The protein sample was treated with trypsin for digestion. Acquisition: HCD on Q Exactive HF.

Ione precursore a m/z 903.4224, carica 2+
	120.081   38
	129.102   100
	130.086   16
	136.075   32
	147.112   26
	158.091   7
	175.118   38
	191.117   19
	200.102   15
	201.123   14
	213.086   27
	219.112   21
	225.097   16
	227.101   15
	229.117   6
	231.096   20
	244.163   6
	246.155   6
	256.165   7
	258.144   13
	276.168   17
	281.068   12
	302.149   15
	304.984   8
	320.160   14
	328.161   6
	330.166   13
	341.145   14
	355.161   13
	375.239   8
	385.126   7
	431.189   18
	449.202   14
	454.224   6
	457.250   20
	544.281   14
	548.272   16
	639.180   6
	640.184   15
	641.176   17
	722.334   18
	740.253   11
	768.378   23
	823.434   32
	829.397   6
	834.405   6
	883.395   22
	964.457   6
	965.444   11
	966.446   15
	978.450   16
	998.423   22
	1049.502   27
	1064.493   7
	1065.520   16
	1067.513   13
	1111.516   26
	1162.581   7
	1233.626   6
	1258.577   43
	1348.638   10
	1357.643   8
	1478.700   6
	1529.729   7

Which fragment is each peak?
- y(1), 175.118
- y(4), 457.250
- y(5), 544.281
- y(7), 768.378
- y(8), 883.395
- y(9), 998.423
- y(10), 1111.516
- y(11), 1258.577
- y(12), 1357.643
- b(2), 219.112
- b(3), 320.160
- b(4), 449.202
- b(5), 548.272
- y(1)-17, 158.091
- b(3)-18, 302.149
- b(4)-18, 431.189
- a(2), 191.117
- int TEV, 330.166
- Imm-F, 120.081

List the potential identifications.
AFTEVFLDDSHSPANR [0.99]

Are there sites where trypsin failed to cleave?
None present.

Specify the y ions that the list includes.
y1, y4, y5, y7, y8, y9, y10, y11 and y12.